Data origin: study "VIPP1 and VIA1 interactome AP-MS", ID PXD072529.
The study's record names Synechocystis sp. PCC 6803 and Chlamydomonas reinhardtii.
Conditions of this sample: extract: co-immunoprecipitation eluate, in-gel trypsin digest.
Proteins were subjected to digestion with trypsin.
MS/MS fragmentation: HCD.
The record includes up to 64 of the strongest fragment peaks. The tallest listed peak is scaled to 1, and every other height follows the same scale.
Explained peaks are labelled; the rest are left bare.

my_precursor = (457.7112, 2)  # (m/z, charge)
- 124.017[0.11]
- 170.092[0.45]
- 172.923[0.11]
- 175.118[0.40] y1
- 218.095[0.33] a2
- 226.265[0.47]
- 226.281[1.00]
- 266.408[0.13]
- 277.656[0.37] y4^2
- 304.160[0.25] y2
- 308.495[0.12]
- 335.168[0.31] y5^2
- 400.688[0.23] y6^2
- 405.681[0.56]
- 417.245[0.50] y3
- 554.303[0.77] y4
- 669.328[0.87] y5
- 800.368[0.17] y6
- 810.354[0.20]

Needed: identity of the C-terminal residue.
Arginine (R).

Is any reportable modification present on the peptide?
No modifications to list.

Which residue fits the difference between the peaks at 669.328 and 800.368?
Taking the difference yields 131.040, in agreement with methionine (M), residue mass 131.040.

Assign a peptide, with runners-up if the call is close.
NMDHLER - high, 99%

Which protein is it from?
Eukaryotic translation initiation factor 3 subunit A (CHLRE_13g564250v5, A0A2K3CZ51, Chlamydomonas reinhardtii), residues 695 to 701.

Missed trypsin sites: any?
None were missed.